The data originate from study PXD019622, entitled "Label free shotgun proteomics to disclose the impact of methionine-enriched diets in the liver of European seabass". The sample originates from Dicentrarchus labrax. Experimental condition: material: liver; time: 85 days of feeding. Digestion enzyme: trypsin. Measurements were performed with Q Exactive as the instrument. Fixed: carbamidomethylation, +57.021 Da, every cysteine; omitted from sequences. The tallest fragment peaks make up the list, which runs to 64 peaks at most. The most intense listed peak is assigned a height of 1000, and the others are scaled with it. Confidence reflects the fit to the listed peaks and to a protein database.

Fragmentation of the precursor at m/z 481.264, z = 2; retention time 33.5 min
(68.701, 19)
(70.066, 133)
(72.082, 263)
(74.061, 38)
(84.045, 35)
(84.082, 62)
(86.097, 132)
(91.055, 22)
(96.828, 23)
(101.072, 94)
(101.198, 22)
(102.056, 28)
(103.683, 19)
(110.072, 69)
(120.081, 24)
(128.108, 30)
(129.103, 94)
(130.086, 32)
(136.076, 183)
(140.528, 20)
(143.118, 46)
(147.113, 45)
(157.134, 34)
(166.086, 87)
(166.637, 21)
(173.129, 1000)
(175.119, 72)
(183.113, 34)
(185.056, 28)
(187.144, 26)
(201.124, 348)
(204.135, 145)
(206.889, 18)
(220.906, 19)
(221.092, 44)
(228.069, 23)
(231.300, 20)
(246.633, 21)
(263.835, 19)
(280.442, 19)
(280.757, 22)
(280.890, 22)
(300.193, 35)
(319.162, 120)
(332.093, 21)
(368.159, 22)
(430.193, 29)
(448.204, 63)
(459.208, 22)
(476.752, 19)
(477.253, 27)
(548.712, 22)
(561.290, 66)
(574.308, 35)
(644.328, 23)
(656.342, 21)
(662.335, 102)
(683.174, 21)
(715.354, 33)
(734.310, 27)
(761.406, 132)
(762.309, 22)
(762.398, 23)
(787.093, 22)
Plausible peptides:
  TVVTLEN(deam)GK (prob. 99%)
Modifications: deamidation on N7; Molecular formula: C41H72N10O16; Calculated mass: 960.5128 Da; Bonds covered: 7 of 8; Residues the ladder does not order: T1-V2
Identified fragments: 72.082 [immonium V], 74.061 [a1+], 84.045 [immonium E-H2O], 84.082 [immonium K-NH3], 86.097 [immonium L/I], 102.056 [immonium E], 129.103 [y1-H2O+], 130.086 [y1-NH3+], 147.113 [y1+], 173.129 [a2+], 183.113 [b2-H2O+], 201.124 [b2+], 204.135 [y2+], 300.193 [b3+], 319.162 [y3+], 430.193 [y4-H2O+], 448.204 [y4+], 459.208 [internal TLEN(deam)], 561.290 [y5+], 644.328 [y6-H2O+], 662.335 [y6+], 761.406 [y7+]